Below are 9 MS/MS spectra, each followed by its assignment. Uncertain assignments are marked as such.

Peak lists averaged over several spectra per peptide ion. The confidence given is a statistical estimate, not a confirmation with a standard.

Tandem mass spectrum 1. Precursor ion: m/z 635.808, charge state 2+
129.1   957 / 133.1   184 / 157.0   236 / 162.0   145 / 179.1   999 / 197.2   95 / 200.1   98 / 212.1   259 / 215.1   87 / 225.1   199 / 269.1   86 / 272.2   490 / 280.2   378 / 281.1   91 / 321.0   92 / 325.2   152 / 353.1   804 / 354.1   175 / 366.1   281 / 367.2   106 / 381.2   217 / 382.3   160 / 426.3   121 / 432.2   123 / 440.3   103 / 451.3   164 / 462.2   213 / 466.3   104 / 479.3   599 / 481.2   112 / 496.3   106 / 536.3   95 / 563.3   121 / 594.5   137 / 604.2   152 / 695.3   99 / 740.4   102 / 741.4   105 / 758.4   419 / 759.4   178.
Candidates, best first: {"QLGVDPGPNLTC(cam)": "probable"}
Modified residues: carbamidomethylation on C12 | Chemical formula: C53H87N15O19S | Protein match: Endochitinase B (CHIB, P29023) | Organism: Zea mays
Marked peaks: 179.1 y1 | 225.1 b2-NH3 | 280.2 y2 | 381.2 b4-NH3 | 496.3 b5-NH3 | 604.2 y5 | 740.4 y7-H2O | 741.4 y7-NH3 | 758.4 y7 | 759.4 y7 13C

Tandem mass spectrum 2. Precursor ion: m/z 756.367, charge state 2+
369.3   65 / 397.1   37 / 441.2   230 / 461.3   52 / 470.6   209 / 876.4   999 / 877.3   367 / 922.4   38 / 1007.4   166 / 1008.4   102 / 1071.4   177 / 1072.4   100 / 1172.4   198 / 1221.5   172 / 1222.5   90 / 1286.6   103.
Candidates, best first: {"LILTMPSSM(ox)SMER": "possible", "LILTMPSSMSM(ox)ER": "possible"}
The site of the modification is ambiguous.
Marked peaks (best match): 441.2 b4 | 470.6 y8^2 | 922.4 y8-H2O | 1071.4 y9 | 1072.4 y9 13C | 1172.4 y10

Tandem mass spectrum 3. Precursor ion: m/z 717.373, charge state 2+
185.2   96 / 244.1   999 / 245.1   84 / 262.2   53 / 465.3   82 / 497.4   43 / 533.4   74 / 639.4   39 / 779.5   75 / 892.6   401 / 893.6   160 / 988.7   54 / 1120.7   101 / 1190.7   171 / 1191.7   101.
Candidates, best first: {"NEALNGGGTLFVNK": "possible"}
Marked peaks: 244.1 b2 | 639.4 b7-NH3 | 892.6 y9 | 893.6 y9 13C | 988.7 y10-H2O | 1190.7 y12 | 1191.7 y12 13C

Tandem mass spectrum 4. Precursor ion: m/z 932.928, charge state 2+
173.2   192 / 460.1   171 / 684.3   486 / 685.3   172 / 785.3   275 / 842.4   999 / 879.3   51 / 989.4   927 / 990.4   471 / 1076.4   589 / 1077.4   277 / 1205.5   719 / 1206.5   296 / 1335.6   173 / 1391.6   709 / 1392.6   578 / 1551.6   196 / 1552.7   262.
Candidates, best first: {"LSIC(cam)GEESFGTGSDHIR": "confident"}
Modified residues: carbamidomethylation on C4 | Chemical formula: C77H121N23O29S
Marked peaks: 173.2 a2 | 684.3 y6 | 685.3 y6 13C | 785.3 y7 | 842.4 y8 | 989.4 y9 | 990.4 y9 13C | 1076.4 y10 | 1077.4 y10 13C | 1205.5 y11 | 1206.5 y11 13C | 1391.6 y13 | 1392.6 y13 13C | 1551.6 y14

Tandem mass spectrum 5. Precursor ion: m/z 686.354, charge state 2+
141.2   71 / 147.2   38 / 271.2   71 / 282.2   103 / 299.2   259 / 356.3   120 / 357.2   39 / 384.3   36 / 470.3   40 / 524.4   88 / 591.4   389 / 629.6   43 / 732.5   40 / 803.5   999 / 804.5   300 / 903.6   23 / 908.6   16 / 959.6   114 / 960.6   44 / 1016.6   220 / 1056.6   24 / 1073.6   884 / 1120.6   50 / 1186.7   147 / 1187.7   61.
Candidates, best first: {"NALGGGVPDAFTPR": "confident"}
Modified residues: none | Chemical formula: C60H94N18O19
Marked peaks: 271.2 a3 | 282.2 b3-NH3 | 299.2 b3 | 356.3 b4 | 357.2 b4 13C | 470.3 b6 | 591.4 y5 | 629.6 y13^2 | 803.5 y7 | 804.5 y7 13C | 959.6 y9 | 960.6 y9 13C | 1016.6 y10 | 1056.6 y11-NH3 | 1073.6 y11 | 1186.7 y12 | 1187.7 y12 13C

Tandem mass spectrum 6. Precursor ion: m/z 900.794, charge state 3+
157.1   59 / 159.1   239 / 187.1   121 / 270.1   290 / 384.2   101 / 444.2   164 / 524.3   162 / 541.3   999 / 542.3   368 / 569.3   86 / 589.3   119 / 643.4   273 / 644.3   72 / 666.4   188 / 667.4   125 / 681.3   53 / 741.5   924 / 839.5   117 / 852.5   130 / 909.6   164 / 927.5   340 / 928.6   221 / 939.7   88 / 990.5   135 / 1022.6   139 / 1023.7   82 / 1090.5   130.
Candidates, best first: {"LAPGDLVWGITGWEDYSVVTPPATR": "probable"}
Modified residues: none | Chemical formula: C125H186N30O37
Marked peaks: 159.1 W immonium | 444.2 y4 | 524.3 y5-NH3 | 541.3 y5 | 542.3 y5 13C | 666.4 b7 | 741.5 y7 | 852.5 b8 | 909.6 b9 or y9-H2O | 927.5 y9 | 928.6 y9 13C | 1022.6 b10 | 1023.7 b10 13C | 1090.5 y10

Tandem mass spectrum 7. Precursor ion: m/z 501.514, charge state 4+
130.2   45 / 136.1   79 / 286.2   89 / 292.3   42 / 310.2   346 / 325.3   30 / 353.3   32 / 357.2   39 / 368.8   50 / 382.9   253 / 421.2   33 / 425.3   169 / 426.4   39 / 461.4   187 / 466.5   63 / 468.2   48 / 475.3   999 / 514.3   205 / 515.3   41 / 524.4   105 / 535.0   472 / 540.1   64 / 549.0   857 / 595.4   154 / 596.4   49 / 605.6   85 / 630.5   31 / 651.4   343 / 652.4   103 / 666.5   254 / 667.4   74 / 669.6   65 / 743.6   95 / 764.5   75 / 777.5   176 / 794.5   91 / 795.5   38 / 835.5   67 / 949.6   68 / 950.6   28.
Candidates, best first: {"RELDHLANFLQAAVDYK": "confident"}
Modified residues: none | Chemical formula: C90H139N25O27
Marked peaks: 130.2 y1-NH3 | 136.1 Y immonium | 286.2 b2 | 292.3 y2-H2O | 310.2 y2 | 382.9 b6^2 | 425.3 y3 | 426.4 y3 13C | 466.5 b8-H2O^2 | 475.3 b8^2 | 514.3 b4 | 515.3 b4 13C | 524.4 y4 | 549.0 b9^2 | 595.4 y5 | 605.6 b10^2 | 651.4 b5 | 652.4 b5 13C | 666.5 y6 | 667.4 y6 13C | 669.6 b11^2 | 764.5 b6 | 777.5 y7-NH3 | 794.5 y7 | 795.5 y7 13C | 835.5 b7 | 949.6 b8 | 950.6 b8 13C

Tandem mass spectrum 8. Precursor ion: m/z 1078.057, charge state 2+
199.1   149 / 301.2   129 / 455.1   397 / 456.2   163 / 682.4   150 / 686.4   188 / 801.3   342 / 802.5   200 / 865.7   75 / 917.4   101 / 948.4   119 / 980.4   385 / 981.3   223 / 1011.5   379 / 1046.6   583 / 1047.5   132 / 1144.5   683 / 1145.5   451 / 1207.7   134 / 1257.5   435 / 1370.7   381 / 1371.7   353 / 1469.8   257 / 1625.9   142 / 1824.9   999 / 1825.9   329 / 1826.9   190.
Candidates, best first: {"MAKPEEVLIVEDENGNIVR": "probable"}
Modified residues: none | Chemical formula: C92H155N25O32S
Marked peaks: 686.4 b6 | 801.3 y7 | 802.5 y7 13C | 1011.5 b9 | 1144.5 y10 | 1145.5 y10 13C | 1257.5 y11 | 1370.7 y12 | 1371.7 y12 13C | 1469.8 y13 | 1824.9 y16 | 1825.9 y16 13C

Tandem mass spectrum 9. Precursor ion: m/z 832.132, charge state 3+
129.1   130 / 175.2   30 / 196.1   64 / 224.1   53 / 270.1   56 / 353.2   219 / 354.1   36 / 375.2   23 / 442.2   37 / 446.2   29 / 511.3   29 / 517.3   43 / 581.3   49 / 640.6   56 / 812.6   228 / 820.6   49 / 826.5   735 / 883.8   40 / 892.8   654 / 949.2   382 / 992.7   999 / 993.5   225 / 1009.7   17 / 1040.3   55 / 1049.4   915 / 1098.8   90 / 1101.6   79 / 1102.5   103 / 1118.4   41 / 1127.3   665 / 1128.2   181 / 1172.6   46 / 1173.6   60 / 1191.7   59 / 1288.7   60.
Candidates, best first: {"QLGVLSLC(cam)VSGTAPLASLEGLRPR": "probable"}
Modified residues: carbamidomethylation on C8 | Chemical formula: C108H188N32O33S
Marked peaks: 175.2 y1 | 224.1 b2-H2O | 511.3 b5 | 640.6 y12^2 | 812.6 y16^2 | 826.5 precursor-H2O^3 | 892.8 y17^2 | 949.2 y18^2 or b19^2 | 992.7 y19^2 | 1049.4 y20^2 | 1098.8 y21^2 | 1118.4 y22-H2O^2 | 1127.3 y22^2 | 1191.7 y11-NH3

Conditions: Sample: Zea mays. Acquired with HCD fragmentation. Fragment masses are of low resolution, good to about 0.5 m/z.